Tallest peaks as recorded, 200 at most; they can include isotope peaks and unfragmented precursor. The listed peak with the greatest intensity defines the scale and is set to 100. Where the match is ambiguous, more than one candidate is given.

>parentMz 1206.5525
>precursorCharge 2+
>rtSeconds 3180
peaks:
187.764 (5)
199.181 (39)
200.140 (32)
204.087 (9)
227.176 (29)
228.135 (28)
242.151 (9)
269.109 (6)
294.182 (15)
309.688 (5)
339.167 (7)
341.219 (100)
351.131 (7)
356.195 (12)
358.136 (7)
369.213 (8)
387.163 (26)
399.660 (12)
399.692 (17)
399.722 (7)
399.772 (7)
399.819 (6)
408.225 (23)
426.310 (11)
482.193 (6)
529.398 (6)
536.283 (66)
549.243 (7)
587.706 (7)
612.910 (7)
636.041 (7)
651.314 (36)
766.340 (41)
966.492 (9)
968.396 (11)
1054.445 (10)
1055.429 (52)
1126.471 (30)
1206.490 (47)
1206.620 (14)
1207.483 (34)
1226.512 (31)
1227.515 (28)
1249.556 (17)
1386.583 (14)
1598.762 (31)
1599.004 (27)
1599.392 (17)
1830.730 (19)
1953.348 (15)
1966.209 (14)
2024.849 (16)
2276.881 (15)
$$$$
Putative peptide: IINLQNDC[Carbamidomethyl]TLTASSDN[Deamidated]DGANFK (confidence 99%)
PTMs: carbamidomethylation on C8 and deamidation on N16
Chemical formula: C99H158N28O40S
Monoisotopic mass: 2411.0911 Da
Mass error: -0.3 ppm
Cleavages seen: 10 of 21
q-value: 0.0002
Neutral mass: 2411.090 Da
Order not fixed by the main ion series: L4-T11, S14-D15, G18-A19, F21-K22
Peak identities: 199.181 -> a2+, 200.140 -> internal IN-CO, 227.176 -> b2+, 228.135 -> internal IN, 242.151 -> internal LQ, 294.182 -> y2+, 341.219 -> b3+, 356.195 -> internal NLQ, 358.136 -> internal QND, 408.225 -> y3+, 536.283 -> y5+, 651.314 -> y6+, 766.340 -> y7+, 968.396 -> y9+, 1055.429 -> y10+, 1126.471 -> y11+

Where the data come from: The sample comes from Schistosoma mansoni. Protein cleavage by trypsin.